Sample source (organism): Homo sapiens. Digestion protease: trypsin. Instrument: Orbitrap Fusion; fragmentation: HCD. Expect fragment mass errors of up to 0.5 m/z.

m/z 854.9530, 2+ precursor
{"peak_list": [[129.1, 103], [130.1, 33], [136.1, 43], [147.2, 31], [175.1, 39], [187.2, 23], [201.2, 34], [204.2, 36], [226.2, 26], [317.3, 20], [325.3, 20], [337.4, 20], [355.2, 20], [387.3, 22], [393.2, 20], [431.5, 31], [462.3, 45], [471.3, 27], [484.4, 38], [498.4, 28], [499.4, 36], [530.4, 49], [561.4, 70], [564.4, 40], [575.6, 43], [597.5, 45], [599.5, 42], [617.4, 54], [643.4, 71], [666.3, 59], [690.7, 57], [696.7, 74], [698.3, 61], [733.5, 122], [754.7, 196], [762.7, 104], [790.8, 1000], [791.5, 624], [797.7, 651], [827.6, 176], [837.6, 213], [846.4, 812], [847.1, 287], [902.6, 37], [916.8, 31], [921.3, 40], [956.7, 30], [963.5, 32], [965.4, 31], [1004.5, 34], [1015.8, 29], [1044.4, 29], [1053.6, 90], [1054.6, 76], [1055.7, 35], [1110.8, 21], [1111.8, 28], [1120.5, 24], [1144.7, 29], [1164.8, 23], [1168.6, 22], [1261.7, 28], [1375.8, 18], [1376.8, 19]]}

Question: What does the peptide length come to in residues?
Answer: 15 amino acid residues.

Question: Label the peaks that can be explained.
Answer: y1 +K at 147.2; y2 +G at 204.2; y3 +L at 317.3; y5 +VN at 530.4; y6 +S at 617.4; y8 +RE at 902.6; y14++ at 797.7; b8 at 963.5; y1-H2O at 129.1; y2-NH3 at 187.2; y6-H2O at 599.5; b11-NH3 at 1261.7; b12-NH3 at 1375.8; a2 at 201.2; p-H2O++ at 846.4; Imm-Y at 136.1; b12-NH3 M+1 at 1376.8

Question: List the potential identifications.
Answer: DLYTTGRRESVNLGK (prob. 99%)

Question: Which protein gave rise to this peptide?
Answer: Proliferation marker protein Ki-67 (MKI67, P46013), residues 365 to 379.

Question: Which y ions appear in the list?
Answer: y1, y2, y3, y5, y6, y8 and y14.

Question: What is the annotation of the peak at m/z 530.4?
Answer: What appears at m/z 530.4 is y5, namely the last 5 residues (VNLGK), charge 1+.